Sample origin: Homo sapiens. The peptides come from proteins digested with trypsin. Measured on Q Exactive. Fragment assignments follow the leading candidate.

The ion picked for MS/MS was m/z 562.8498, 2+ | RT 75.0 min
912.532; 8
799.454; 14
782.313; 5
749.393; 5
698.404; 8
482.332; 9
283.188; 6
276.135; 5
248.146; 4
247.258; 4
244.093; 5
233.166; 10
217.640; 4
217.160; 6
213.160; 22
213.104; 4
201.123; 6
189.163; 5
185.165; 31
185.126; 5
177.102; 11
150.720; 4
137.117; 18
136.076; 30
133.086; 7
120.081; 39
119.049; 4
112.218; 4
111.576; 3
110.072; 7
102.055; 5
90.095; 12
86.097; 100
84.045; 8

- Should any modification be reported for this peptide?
  Yes, it is modified: a heavy SILAC label on R10.

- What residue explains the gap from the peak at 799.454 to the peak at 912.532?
  The two peaks differ by 113.078; this matches leucine or isoleucine (L/I), residue mass 113.084.

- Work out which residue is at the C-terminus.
  R = arginine.

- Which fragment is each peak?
  y1	185.126
y4	482.332
y6	698.404
y7	799.454
y8	912.532
b2	213.160
a2	185.165
Imm-L/I	86.097

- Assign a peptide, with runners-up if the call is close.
  VLITTDLLAR(+10.01) (confidence 0.99)

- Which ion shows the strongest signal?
  The peak at m/z 86.097 is the ion Imm-L/I, which here means the immonium ion of leucine or isoleucine.